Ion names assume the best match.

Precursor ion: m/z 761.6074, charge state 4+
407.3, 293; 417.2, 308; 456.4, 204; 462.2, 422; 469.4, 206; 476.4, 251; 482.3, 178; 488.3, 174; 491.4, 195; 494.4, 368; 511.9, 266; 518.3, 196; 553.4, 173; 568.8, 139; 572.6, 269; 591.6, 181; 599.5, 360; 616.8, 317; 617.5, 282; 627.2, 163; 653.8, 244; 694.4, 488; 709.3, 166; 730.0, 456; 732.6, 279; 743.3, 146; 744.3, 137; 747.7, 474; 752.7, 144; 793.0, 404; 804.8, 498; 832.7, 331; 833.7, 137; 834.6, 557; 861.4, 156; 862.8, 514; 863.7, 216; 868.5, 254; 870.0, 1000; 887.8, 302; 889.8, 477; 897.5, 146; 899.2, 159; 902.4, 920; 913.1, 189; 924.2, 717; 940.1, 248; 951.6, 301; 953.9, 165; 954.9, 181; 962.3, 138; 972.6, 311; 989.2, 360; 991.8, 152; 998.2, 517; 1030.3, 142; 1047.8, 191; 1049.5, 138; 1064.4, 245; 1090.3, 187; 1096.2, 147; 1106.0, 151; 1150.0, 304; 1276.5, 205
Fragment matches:
- 653.8: y10(2+)
- 998.2: y16(2+)
- 1047.8: y17(2+)
- 476.4: b4
- 1049.5: b9
- 568.8: b10(2+)
- 747.7: b13(2+)
- 1106.0: b19(2+)
Best match: SFIKDYPVVSIEDPFDQDDWDAWQK, 0.90
Formula: C141H195N31O45
Calculated monoisotopic mass: 3042.3923 Da
Share of listed intensity explained: 11%
Bond coverage: 7 of 24
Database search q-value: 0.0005
Order taken from the database: S1-K4, D5-V8, I11-D13, P14-F15, D16-D19, W20-K25

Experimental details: Origin (species): Rattus norvegicus. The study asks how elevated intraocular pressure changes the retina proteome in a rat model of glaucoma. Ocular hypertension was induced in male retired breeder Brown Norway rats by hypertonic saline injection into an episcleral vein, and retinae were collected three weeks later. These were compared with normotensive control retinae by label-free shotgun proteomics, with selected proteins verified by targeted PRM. The digest was prepared with trypsin. Data were collected on LTQ Orbitrap Velos. Fragment tolerance: 0.5 m/z.